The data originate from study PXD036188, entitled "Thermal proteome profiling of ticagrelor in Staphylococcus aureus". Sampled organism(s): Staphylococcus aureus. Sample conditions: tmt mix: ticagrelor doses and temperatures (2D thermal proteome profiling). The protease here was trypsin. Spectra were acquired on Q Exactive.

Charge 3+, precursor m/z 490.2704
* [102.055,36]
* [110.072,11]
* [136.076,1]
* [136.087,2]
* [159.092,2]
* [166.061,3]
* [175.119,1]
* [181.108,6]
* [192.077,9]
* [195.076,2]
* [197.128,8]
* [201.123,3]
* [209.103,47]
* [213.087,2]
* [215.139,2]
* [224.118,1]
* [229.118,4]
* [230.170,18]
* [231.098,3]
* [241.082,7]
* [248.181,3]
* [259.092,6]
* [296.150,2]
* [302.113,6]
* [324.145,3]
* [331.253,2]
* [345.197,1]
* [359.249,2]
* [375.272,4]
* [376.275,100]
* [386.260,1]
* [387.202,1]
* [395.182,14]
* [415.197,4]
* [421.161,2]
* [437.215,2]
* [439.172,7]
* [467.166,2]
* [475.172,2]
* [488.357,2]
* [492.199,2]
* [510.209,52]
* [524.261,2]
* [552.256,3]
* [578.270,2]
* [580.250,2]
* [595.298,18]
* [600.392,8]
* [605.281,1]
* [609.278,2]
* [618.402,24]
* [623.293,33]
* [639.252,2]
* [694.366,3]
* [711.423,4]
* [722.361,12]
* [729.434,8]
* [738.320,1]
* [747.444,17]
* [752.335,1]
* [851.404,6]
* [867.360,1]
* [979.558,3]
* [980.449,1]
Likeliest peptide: AHWDIVEELK[TMT6plex] (99%)
Mods: a TMT 6/10/11-plex tag on K10 | Elemental formula: C65[13C]4H106N15[15N]O19 | Monoisotopic mass: 1467.7925 Da | Share of listed intensity explained: 86% | Cleavages seen: 8 of 9 | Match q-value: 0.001 | Source protein: Serine--tRNA ligase (serS, P61083) | Position in protein: 139-148 | Protein's organism: Staphylococcus aureus
Fragment annotation:
- 376.275: y1
- 618.402: y3
- 747.444: y4
- 209.103: b2
- 395.182: b3
- 510.209: b4
- 623.293: b5
- 722.361: b6
- 851.404: b7
- 980.449: b8
- 359.249: y1-NH3
- 600.392: y3-H2O
- 729.434: y4-H2O
- 492.199: b4-H2O
- 605.281: b5-H2O
- 181.108: a2
- 595.298: a5
- 694.366: a6
- 201.123: int DI-CO
- 229.118: int DI
- 231.098: int EE-CO
- 241.082: int EE-H2O
- 259.092: int EE
- 296.150: int HW-CO
- 302.113: int WD
- 324.145: int HW
- 415.197: int WDI
- 439.172: int HWD
- 552.256: int HWDI
- 102.055: immonium E
- 110.072: immonium H
- 159.092: immonium W
- 230.170: whole tag